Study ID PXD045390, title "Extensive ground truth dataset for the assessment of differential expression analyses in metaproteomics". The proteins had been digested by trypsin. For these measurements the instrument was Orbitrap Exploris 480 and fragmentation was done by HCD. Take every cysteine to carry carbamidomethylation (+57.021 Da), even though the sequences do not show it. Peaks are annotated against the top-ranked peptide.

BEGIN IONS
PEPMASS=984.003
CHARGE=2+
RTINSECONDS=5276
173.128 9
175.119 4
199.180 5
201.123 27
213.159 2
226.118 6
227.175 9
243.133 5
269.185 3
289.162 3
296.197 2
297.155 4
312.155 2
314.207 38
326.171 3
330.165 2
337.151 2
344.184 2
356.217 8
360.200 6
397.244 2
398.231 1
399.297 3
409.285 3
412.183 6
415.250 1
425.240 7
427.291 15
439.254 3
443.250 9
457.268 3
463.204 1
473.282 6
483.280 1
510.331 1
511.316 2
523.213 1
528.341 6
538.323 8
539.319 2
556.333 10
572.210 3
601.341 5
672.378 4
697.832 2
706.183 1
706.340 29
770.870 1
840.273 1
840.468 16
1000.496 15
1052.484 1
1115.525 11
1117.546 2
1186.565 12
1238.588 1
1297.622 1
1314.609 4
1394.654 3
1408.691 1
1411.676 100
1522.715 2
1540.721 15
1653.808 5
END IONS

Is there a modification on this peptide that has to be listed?
No modification to report.

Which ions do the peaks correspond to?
[(175.119, "y1 +R"), (289.162, "y2 +N"), (360.200, "y3 +A"), (473.282, "y4 +L"), (601.341, "y5 +Q"), (672.378, "y6 +A"), (840.468, "y8 +PA"), (1000.496, "y9 +C"), (1115.525, "y10 +D"), (1186.565, "y11 +A"), (1314.609, "y12 +Q"), (1411.676, "y13 +P"), (706.340, "y13++"), (1540.721, "y14 +E"), (1653.808, "y15 +L"), (201.123, "b2 +TV"), (314.207, "b3 +I"), (427.291, "b4 +L"), (556.333, "b5 +E"), (1394.654, "y13-NH3"), (697.832, "y13-NH3++"), (1522.715, "y14-H2O"), (296.197, "b3-H2O"), (538.323, "b5-H2O"), (173.128, "a2"), (399.297, "a4"), (528.341, "a5"), (199.180, "IL-CO internal"), (213.159, "VI internal"), (226.118, "PQ internal"), (227.175, "IL internal"), (243.133, "LE internal"), (297.155, "PQA internal"), (356.217, "ILE internal"), (412.183, "PQAD internal"), (572.210, "PQADC internal")]

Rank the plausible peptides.
TVILEPQADCPAAQLANR
P(correct): 99%

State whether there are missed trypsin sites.
No, none.